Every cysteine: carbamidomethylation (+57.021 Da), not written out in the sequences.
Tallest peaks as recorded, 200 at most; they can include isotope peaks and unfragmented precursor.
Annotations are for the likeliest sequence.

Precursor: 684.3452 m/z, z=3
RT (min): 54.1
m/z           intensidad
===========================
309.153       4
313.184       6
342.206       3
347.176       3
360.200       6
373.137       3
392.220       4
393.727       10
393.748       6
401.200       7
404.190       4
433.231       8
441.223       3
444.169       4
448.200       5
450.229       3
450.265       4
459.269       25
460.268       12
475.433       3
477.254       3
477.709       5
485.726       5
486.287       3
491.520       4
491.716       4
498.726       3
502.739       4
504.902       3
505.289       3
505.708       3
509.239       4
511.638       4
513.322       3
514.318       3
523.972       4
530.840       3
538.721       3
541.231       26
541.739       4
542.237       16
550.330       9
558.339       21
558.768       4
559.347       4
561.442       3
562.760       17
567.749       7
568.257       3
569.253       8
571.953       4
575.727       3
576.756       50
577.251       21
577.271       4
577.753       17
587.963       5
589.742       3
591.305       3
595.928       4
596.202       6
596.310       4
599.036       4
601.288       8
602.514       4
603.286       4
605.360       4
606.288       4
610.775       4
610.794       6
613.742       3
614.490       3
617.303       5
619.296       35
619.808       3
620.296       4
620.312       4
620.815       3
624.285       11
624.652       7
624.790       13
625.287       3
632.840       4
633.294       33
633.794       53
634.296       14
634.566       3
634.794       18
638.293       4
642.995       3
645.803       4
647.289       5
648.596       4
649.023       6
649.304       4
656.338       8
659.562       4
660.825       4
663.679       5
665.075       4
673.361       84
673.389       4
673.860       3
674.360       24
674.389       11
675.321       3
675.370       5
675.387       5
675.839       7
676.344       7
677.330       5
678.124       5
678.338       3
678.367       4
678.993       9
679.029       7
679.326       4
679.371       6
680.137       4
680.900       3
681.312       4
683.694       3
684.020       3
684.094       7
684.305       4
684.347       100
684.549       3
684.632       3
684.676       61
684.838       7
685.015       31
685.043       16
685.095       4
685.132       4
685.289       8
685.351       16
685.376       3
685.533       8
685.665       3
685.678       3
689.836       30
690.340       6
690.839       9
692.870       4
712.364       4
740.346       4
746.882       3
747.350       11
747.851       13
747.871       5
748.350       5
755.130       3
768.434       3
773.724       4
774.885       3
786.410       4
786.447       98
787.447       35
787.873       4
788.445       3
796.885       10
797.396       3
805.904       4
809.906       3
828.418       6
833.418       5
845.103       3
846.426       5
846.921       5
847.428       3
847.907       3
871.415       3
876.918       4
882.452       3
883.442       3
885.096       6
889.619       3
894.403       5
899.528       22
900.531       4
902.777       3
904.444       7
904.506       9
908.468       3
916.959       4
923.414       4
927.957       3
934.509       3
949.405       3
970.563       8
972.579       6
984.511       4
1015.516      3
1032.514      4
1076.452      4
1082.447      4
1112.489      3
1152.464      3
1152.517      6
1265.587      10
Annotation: 360.200: y3, 459.269: y4, 558.339: y5, 673.361: y6, 786.447: y7, 393.727: y7^2, 899.528: y8, 450.265: y8^2, 970.563: y9, 347.176: b3, 404.190: b4, 541.231: b10^2, 1152.517: b11, 576.756: b11^2, 1265.587: b12, 633.294: b12^2, 689.836: b13^2, 747.350: b14^2, 796.885: b15^2, 846.426: b16^2, 656.338: y6-NH3, 768.434: y7-H2O, 908.468: y17-NH3^2, 567.749: b11-H2O^2, 624.285: b12-H2O^2, 624.790: b12-NH3^2, 681.312: b13-NH3^2, 787.873: b15-H2O^2, 684.347: prec^3, 373.137: int(DEQ), 559.347: y5+i, 625.287: b12-NH3^2+i, 674.360: y6+i, 684.676: prec^3+i, 685.015: prec^3+2i, 690.340: b13^2+i, 690.839: b13^2+2i, 747.851: b14^2+i, 748.350: b14^2+2i, 787.447: y7+i, 788.445: y7+2i, 846.921: b16^2+i, 847.428: b16^2+2i, 900.531: y8+i
Peptide call: AM[Oxidation]KGFGTDEQAIIDVVANR (0.90)
Modified residues: oxidation on M2
Elemental formula: C87H143N25O30S
Monoisotopic mass: 2050.0153 Da
Precursor error: -0.8 ppm
Share of listed intensity explained: 49%
Cleavages seen: 9 of 18
Source protein: Annexin A7 (ANXA7, P20072)
Organism: Bos taurus

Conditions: The sample is from Bos taurus. Sample conditions: material: feces; setting: rewilded free-ranging herd, forest and coastal foraging; extract: microbial cell protein, in-gel tryptic digest. Digestion protease: trypsin. For these measurements the instrument was timsTOF Pro.